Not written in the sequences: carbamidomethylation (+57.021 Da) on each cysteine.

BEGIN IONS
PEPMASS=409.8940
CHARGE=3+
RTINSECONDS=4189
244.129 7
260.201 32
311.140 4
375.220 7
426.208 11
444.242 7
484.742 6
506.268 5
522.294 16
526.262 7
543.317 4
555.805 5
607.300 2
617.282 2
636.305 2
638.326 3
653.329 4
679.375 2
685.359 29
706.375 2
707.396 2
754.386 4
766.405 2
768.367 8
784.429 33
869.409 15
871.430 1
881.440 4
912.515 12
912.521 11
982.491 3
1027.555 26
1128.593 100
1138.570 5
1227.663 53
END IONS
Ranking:
- VTDKVYFDLK	99%
Modified residues: none
Elemental formula: C58H90N12O17
Error: +4.5 ppm
Cleavages seen: 8 of 9
Measured neutral mass: 1226.660 Da
Assignments: 260.201 is y2 +LK | 375.220 is y3 +D | 522.294 is y4 +F | 685.359 is y5 +Y | 784.429 is y6 +V | 912.521 is y7 +K | 1027.555 is y8 +D | 1128.593 is y9 +T | 444.242 is b4 | 543.317 is b5 +V | 706.375 is b6 +Y | 484.742 is b8++ +FD | 766.405 is y6-H2O | 555.805 is y9-H2O++ | 1227.663 is p | 244.129 is internal DK | 311.140 is internal YF

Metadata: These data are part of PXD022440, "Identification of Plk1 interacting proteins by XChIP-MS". The analysed material came from Xenopus laevis. Digestion of the proteins employed trypsin. Analysis was carried out on TripleTOF 4600.